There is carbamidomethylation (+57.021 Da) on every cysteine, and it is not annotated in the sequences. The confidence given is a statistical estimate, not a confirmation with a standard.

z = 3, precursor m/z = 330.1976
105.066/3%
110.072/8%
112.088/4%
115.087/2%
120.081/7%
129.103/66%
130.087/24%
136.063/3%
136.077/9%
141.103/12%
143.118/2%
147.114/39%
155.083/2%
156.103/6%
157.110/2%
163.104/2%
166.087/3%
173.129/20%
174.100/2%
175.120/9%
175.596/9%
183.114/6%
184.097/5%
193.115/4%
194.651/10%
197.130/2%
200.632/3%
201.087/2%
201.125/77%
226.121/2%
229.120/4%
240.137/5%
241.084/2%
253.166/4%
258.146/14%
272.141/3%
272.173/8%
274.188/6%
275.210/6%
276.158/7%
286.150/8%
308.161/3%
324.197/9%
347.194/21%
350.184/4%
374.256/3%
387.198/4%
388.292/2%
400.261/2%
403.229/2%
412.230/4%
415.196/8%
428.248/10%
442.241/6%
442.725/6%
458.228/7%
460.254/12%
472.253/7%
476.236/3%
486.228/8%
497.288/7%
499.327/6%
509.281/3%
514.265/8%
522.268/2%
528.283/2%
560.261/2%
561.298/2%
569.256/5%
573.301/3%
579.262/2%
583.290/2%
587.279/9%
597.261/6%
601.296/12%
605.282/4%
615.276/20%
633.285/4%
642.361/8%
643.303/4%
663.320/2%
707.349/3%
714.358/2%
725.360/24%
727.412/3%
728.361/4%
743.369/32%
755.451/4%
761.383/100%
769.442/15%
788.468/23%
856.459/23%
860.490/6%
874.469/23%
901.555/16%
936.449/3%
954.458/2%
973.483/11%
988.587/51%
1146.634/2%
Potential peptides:
#1 SIRDEIKK, probability 0.99
Mods: none; Molecular formula: C42H77N13O14; Precursor mass error: -0.3 ppm; Backbone bonds with an ion: 6 of 7; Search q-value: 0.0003
Marked peaks: {"112.088": "imm(R-NH3)", "129.103": "y1-H2O", "130.087": "y1-NH3", "147.114": "y1", "173.129": "a2", "183.114": "b2-H2O", "194.651": "y3 2+", "201.125": "b2", "275.210": "y2", "324.197": "precursor-H2O 3+", "388.292": "y3", "472.253": "b4", "499.327": "y4-H2O", "514.265": "int. IRDE", "573.301": "a5", "583.290": "b5-H2O", "601.296": "b5", "788.468": "y6", "901.555": "y7", "988.587": "precursor"}

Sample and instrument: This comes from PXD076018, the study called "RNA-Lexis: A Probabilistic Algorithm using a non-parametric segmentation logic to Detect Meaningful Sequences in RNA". The sample under study is from Homo sapiens. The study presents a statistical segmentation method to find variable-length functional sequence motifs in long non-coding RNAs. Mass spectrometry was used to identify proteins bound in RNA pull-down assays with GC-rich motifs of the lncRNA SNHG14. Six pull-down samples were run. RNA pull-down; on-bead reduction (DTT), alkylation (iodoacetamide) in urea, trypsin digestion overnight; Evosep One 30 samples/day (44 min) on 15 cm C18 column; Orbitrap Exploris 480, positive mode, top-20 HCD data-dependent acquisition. The peptides result from digestion with trypsin. The measurements were made on Orbitrap Exploris 480. Fragment m/z values are singly charged equivalents where a charge could be assigned, and as recorded otherwise.